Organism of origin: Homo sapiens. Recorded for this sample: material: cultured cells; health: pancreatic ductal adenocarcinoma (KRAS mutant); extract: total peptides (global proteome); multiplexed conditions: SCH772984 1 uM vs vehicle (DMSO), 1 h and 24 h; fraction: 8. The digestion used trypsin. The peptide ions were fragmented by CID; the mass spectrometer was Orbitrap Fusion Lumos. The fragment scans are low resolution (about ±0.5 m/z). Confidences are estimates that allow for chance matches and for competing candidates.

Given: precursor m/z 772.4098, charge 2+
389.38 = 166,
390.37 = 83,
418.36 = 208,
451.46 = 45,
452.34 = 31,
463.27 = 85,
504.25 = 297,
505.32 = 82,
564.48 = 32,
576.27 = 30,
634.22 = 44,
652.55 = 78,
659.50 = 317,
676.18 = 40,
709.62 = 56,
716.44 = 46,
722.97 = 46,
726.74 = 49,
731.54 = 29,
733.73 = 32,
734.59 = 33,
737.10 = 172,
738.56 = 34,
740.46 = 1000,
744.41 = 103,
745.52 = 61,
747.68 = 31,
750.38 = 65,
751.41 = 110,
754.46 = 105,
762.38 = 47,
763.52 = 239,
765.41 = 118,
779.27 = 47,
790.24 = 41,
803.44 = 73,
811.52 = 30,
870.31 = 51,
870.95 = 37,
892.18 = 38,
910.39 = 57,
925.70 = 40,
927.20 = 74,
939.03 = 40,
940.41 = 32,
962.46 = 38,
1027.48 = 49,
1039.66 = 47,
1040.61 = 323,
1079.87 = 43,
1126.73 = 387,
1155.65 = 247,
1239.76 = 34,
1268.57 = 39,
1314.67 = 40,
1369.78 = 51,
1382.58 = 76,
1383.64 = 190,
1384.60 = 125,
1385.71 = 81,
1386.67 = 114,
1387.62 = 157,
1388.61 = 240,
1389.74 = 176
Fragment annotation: y9+ = 1126.73, b6+ = 1040.61, y4+ = 504.25, b7+ = 1155.65, p-H2O++ = 763.52, b1+ = 418.36, y3+ = 389.38, b4+ = 765.41, b3+ = 652.55, b9+ = 1369.78, y8+ = 1039.66, y6+ = 779.27, y6-NH3+ = 762.38, b5+ = 925.70, b8+ = 1268.57, b4-H2O+ = 747.68
Matches:
1) [TMTpro]-ISFLC[Carbamidomethyl]DDLTR	99%
Mods: a TMTpro tag on the N-terminus and carbamidomethylation on C5 | Calculated mass: 1542.8037 Da | Explained intensity: 34% | Bond coverage: 9 of 9 | Organism: Homo sapiens | Order not fixed by the main ion series: none